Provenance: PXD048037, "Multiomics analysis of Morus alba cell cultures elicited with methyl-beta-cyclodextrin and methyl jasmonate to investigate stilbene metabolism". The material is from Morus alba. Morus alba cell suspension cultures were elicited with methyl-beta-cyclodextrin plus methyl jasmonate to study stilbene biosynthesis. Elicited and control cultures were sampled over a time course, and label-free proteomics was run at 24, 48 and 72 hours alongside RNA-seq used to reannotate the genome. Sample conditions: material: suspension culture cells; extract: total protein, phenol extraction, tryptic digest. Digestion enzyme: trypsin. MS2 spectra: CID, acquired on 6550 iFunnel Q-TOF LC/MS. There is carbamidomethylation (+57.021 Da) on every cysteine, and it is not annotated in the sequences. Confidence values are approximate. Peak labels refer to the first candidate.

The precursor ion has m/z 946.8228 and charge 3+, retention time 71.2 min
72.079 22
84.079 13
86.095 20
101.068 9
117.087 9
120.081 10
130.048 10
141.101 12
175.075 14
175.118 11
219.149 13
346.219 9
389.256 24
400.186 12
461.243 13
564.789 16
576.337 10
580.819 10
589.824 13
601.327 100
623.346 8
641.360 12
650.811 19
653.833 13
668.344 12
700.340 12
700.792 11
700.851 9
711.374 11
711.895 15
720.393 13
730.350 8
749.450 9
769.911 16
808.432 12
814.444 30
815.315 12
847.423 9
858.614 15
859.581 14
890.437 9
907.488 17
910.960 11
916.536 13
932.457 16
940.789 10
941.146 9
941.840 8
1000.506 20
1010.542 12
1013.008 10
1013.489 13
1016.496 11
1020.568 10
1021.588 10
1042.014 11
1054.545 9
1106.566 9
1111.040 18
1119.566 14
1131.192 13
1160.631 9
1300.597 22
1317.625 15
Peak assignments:
601.327	y5
814.444	y8
389.256	y3
1300.597	y13
72.079	V immonium
1000.506	y10
86.095	L/I immonium
650.811	y13++
1111.040	b23-NH3++
907.488	b9
564.789	y11++
769.911	b15++
1119.566	b23++
720.393	b14++
589.824	b12++
808.432	b8
700.340	y14++
175.118	y1
711.374	b14-H2O++
910.960	b18-H2O++
1013.008	b20++
120.081	F immonium
1020.568	b10
580.819	b12-H2O++
941.146	precursor-NH3+++
1160.631	b12-H2O
847.423	b17-NH3++
Sequence: VGQISHSVVLGTFNVGDQGEGGVPDLTR
Match confidence: 0.90
Modifications: none
Theoretical neutral mass: 2837.4308 Da
Backbone bonds with an ion: 12 of 27
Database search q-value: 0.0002
Residues whose order the peaks leave open: V1-V8, G11-T12, F13-N14, G16-D17, G19-E20, G21-V23, P24-D25, L26-T27